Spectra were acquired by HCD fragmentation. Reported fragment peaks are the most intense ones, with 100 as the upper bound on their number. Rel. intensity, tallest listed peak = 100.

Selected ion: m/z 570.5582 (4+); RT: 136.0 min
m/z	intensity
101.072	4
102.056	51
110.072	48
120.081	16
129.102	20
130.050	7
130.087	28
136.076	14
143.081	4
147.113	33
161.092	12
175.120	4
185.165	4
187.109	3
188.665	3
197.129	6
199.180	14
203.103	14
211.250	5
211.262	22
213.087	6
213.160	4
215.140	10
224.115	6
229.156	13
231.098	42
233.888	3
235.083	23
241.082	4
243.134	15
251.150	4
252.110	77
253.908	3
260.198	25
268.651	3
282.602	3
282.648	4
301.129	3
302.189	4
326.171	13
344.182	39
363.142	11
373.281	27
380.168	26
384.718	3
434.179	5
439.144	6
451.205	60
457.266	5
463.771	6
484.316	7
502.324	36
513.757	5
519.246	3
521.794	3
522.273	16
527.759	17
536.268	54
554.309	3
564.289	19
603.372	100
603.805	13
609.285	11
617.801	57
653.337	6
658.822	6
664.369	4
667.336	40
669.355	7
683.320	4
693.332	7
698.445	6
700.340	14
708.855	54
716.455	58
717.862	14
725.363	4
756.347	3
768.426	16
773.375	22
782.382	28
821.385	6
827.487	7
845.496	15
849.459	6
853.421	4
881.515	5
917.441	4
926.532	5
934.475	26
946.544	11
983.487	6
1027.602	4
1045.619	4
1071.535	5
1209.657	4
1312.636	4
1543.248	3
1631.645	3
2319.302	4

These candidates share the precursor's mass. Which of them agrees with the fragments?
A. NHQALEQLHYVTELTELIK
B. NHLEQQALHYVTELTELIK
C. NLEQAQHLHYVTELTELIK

Chosen: A (NHQALEQLHYVTELTELIK). How many b and y ions does each candidate match? 24 for A, 19 for B and 18 for C.

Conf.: almost certain, 99%
Peak assignments: imm. Q = 101.072, imm. E = 102.056, imm. H = 110.072, y1-H2O+ = 129.102, y1-NH3+ = 130.087, imm. Y = 136.076, y1+ = 147.113, LT-H2O internal = 197.129, TE-CO internal = 203.103, TE-H2O internal = 213.087, LT internal = 215.140, a2+ = 224.115, TE internal = 231.098, b2-NH3+ = 235.083, LE internal = 243.134, LH internal = 251.150, b2+ = 252.110, y2+ = 260.198, b5++ = 282.648, HY internal = 301.129, y5++ = 302.189, TEL-H2O internal = 326.171, TEL internal = 344.182, b3-NH3+ = 363.142, y3+ = 373.281, b3+ = 380.168, b4-NH3+ = 434.179, b4+ = 451.205, LTEL internal = 457.266, y4-H2O+ = 484.316, y4+ = 502.324, b9-NH3++ = 527.759, b9++ = 536.268, b5+ = 564.289, y5+ = 603.372, b10-NH3++ = 609.285, b10++ = 617.801, b11-NH3++ = 658.822, y11-H2O++ = 664.369, b11++ = 667.336, b6+ = 693.332, y6-H2O+ = 698.445, b12-H2O++ = 708.855, y6+ = 716.455, b12++ = 717.862, b13-H2O++ = 773.375, b13++ = 782.382, b7+ = 821.385, y7-H2O+ = 827.487, y7+ = 845.496, y14-H2O++ = 849.459, b8-NH3+ = 917.441, b8+ = 934.475, y8+ = 946.544, y9-H2O+ = 1027.602, y9+ = 1045.619, b9+ = 1071.535